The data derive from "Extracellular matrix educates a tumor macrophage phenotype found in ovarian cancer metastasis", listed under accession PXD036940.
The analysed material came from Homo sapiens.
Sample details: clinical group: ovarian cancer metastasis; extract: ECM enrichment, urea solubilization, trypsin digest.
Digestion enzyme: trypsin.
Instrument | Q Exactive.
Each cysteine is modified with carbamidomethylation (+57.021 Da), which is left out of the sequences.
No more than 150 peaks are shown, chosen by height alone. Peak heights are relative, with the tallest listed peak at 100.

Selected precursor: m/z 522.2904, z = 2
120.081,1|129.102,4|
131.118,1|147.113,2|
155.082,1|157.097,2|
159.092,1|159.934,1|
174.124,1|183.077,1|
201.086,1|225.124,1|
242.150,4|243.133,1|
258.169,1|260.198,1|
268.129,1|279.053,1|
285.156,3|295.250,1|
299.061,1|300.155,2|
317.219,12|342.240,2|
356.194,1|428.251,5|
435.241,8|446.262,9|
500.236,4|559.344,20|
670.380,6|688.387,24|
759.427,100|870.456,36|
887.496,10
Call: (carb)-LQAEIEGLK, 90%
Modified residues: carbamylation on the N-terminus; Monoisotopic mass: 1042.5659 Da; Error: +0.4 ppm; Intensity explained: 90%; Bond coverage: 8 of 8; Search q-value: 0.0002; Protein match: Keratin, type II cytoskeletal 8 (KRT8, P05787); Organism: Homo sapiens
Assignments: a1+ = 129.102 | y1+ = 147.113 | b1+ = 157.097 | int AE-H2O = 183.077 | int AE = 201.086 | int EI-H2O = 225.124 | int EI = 243.133 | y2+ = 260.198 | b2-NH3+ = 268.129 | b2+ = 285.156 | int IEG = 300.155 | y3+ = 317.219 | b3+ = 356.194 | y4-H2O+ = 428.251 | y8-H2O++ = 435.241 | y4+ = 446.262 | y5+ = 559.344 | y6-H2O+ = 670.380 | y6+ = 688.387 | y7+ = 759.427 | y8-NH3+ = 870.456